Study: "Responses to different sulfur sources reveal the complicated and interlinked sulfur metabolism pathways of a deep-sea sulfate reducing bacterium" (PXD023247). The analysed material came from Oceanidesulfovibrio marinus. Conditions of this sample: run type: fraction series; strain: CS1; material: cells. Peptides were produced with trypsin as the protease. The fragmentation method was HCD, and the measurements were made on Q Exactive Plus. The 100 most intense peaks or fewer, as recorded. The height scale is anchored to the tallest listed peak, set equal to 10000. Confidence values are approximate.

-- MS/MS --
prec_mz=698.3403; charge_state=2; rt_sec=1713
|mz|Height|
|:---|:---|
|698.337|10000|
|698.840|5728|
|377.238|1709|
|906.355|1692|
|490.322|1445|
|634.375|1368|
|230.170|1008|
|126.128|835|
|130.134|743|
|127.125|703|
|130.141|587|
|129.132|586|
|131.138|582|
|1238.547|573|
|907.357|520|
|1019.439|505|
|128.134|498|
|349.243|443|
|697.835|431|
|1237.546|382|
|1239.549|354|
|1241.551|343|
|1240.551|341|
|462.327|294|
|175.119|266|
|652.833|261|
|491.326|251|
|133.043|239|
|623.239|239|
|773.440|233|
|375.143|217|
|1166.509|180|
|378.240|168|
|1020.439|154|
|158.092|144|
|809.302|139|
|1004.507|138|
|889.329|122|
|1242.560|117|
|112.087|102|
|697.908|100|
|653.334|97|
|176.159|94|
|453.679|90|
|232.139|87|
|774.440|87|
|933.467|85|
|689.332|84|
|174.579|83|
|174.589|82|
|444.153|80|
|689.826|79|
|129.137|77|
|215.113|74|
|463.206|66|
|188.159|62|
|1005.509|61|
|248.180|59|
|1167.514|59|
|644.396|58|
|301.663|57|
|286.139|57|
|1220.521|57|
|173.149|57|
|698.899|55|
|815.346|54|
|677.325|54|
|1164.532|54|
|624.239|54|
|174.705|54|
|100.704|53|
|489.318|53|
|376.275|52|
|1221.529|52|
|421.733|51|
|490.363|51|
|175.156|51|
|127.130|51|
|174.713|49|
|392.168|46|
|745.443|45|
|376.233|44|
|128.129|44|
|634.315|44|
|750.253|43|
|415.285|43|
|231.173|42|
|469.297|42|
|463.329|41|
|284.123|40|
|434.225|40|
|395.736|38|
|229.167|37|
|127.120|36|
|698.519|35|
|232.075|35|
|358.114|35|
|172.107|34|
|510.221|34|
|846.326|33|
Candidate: (tmt)-FLPGEC(cam)AC(cam)GR
Posterior probability: 99%
Other contenders: none found
Elemental formula: C56[13C]4H95N16[15N]O17S2
Theoretical neutral mass: 1394.6638 Da
Precursor mass error: +1.6 ppm
Backbone bonds with an ion: 9 of 9
Observed mass: 1394.666 Da
Order not shown by the fragments: none
Fragment matches:
y1 +R	175.119
y2 +G	232.139
y3 +C(cam)	392.168
y4 +A	463.206
y5 +C(cam)	623.239
y7 +GE	809.302
y8 +P	906.355
y8++	453.679
y9 +L	1019.439
y9++	510.221
b1 +(tmt)-F	377.238
b2 +L	490.322
b4 +PG	644.396
b5 +E	773.440
b6 +C(cam)	933.467
b7 +A	1004.507
b8 +C(cam)	1164.532
y1-NH3	158.092
y2-NH3	215.113
y3-NH3	375.143
y8-NH3	889.329
a1	349.243
a2	462.327
a5	745.443
parent-H2O++	689.332
parent++	698.337
int C(cam)A	232.075
int PGE	284.123
int PGEC(cam)	444.153
R-NH3 immonium	112.087
C(cam) immonium	133.043
whole tag	230.170
tag reporter	126.128
tag reporter	127.120
tag reporter	127.125
tag reporter	127.130
tag reporter	128.129
tag reporter	128.134
tag reporter	129.132
tag reporter	129.137
tag reporter	130.134
tag reporter	130.141
tag reporter	131.138
whole tag 13C	231.173
b1 13C	378.240
a2 13C	463.329
b2 13C	491.326
y5 13C	624.239
parent++ 13C	698.840
b5 13C	774.440
y8 13C	907.357
b7 13C	1005.509
y9 13C	1020.439